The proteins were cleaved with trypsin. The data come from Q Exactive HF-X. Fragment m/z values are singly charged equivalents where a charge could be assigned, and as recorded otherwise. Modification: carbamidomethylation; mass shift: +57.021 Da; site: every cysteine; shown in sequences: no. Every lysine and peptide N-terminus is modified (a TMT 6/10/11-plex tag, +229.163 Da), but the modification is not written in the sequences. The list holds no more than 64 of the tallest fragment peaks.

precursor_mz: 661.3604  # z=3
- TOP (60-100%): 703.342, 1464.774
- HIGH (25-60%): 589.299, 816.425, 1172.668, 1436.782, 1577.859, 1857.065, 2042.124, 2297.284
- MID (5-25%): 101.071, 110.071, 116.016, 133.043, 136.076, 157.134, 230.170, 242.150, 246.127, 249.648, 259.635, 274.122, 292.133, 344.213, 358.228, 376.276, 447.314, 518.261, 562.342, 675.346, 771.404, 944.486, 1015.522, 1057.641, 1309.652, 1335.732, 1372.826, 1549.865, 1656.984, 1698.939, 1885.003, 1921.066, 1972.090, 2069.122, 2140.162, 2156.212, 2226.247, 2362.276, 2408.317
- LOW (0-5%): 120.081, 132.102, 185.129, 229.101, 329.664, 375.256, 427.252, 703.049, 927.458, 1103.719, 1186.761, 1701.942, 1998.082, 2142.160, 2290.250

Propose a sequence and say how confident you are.
NLNEKDYELLCL (confidence 99%)

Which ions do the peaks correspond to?
  132.10 y(1)
  133.04 imm(C(cam))
  136.08 imm(Y)
  230.17 intact tag
  274.12 y(2)-H2O
  292.13 y(2)
  344.21 b(1)
  1057.64 b(5)
  1172.67 b(6)
  1335.73 b(7)
  1436.78 a(8)
  1464.77 b(8)
  1549.87 a(9)
  1577.86 b(9)

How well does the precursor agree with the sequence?
The theoretical value, m/z 661.3605, yields a relative error of -0.1 ppm.

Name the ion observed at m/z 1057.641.
Identity of m/z 1057.641: b(5) - the first 5 residues (NLNEK), charge 1+.